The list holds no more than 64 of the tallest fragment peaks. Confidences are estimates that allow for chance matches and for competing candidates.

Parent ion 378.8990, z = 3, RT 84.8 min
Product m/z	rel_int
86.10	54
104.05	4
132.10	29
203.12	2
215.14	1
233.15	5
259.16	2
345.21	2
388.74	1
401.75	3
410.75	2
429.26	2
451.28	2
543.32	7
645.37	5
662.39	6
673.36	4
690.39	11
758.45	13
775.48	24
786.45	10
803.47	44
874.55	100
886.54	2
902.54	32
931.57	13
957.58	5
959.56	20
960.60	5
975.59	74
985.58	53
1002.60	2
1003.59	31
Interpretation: MVRRFLVTL
ID confidence: 99%
Modifications: none
Calculated mass: 1133.6743 Da
Mass error: +0.7 ppm
Backbone bonds with an ion: 5 of 8
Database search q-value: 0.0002
From protein: Tumor suppressor ARF (CDKN2A, Q8N726)
Organism: Homo sapiens
Observed mass: 1133.675 Da
Residues the ladder does not order: M1-R4
Fragment annotation: 132.10 -> y1 +L, 233.15 -> y2 +T, 543.32 -> b4, 690.39 -> b5 +F, 803.47 -> b6 +L, 902.54 -> b7 +V, 1003.59 -> b8 +T, 215.14 -> y2-H2O, 673.36 -> b5-NH3, 786.45 -> b6-NH3, 985.58 -> b8-H2O, 203.12 -> a2, 662.39 -> a5, 775.48 -> a6, 874.55 -> a7, 975.59 -> a8, 86.10 -> Imm-L/I, 104.05 -> Imm-M

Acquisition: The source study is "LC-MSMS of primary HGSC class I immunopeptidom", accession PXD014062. The sample is from Homo sapiens. The workflow contained no protease digestion step. Tandem mass spectra were obtained on Q Exactive HF.